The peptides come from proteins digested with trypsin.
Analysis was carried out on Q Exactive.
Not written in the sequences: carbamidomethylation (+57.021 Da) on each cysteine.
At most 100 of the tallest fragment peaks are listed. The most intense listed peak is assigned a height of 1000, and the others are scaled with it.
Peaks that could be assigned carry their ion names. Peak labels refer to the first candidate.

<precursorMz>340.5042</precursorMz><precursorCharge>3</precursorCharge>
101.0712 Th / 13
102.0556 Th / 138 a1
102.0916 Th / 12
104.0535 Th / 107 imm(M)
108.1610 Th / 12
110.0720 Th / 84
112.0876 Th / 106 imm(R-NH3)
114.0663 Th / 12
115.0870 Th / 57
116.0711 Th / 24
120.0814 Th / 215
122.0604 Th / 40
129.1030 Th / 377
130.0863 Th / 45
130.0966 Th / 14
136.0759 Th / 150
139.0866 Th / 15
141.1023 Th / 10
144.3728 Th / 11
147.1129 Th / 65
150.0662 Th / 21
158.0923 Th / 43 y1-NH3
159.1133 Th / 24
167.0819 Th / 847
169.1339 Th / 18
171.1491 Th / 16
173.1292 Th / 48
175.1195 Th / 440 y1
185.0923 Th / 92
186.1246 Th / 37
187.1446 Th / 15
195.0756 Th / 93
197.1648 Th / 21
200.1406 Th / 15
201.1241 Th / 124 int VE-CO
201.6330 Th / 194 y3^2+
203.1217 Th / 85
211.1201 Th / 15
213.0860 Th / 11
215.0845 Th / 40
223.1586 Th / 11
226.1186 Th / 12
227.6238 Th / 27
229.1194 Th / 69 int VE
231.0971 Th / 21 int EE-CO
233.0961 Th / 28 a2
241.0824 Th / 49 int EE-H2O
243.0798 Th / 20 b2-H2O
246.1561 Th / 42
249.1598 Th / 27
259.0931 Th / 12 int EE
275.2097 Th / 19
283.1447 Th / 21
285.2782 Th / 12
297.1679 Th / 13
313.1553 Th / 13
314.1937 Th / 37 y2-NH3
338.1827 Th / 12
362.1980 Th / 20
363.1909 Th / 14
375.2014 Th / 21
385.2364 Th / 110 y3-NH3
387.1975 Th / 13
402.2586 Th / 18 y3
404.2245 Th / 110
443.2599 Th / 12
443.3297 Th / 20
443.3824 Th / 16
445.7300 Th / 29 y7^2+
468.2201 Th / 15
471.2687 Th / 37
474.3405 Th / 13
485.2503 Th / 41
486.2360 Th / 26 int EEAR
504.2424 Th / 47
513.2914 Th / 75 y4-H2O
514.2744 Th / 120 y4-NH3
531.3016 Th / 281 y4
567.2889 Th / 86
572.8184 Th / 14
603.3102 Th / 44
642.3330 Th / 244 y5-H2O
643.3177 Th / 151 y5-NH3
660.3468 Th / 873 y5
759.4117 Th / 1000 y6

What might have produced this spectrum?
EMVEEARR
Certainty: 0.99

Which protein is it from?
Histidinol-phosphatase (FUT82_11690, A0A0B7GW58, Treponema phagedenis), residues 62 to 69.

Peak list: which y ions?
y1, y3, y4, y5, y6 and y7.